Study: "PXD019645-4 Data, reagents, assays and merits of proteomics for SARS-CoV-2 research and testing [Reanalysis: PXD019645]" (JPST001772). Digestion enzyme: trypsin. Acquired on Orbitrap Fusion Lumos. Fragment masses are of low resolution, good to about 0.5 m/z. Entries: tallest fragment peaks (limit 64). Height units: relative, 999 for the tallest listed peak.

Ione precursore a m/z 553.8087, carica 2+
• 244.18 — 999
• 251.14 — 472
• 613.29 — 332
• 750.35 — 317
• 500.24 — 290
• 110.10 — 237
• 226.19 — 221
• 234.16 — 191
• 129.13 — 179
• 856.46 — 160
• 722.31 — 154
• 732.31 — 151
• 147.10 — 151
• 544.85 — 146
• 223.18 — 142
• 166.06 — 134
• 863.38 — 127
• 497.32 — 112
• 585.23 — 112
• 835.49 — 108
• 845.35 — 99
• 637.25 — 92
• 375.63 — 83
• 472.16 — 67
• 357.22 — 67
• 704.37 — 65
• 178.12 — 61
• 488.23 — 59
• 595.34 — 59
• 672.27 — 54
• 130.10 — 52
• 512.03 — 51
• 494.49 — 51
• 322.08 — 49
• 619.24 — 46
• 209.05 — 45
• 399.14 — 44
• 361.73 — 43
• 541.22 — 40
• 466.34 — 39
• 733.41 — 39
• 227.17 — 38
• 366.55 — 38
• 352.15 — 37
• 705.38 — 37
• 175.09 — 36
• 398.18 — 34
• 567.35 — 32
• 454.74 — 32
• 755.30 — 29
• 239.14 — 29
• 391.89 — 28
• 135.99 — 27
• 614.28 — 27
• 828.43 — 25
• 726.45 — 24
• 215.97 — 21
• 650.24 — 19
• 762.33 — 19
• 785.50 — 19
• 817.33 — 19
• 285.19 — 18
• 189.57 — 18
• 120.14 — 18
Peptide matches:
1. LHTNFHIPK (prob. 99%)
Mods: none; Elemental formula: C52H79N15O12; Monoisotopic mass: 1105.6033 Da; Error: -0.4 ppm; Intensity explained: 65%; Cleavages seen: 8 of 8; Order not shown by the fragments: none
Peak identities:
110.10,imm(H)
120.14,imm(F)
129.13,y1-H2O
147.10,y1
223.18,a2
226.19,y2-H2O
244.18,y2
251.14,b2
352.15,b3
357.22,y3
375.63,b6^2
466.34,b4
497.32,y8^2
544.85,prec-H2O^2
595.34,b5-H2O
613.29,b5
614.28,b5 M+1
732.31,b6-H2O
750.35,b6
835.49,a7
845.35,b7-H2O
856.46,y7
863.38,b7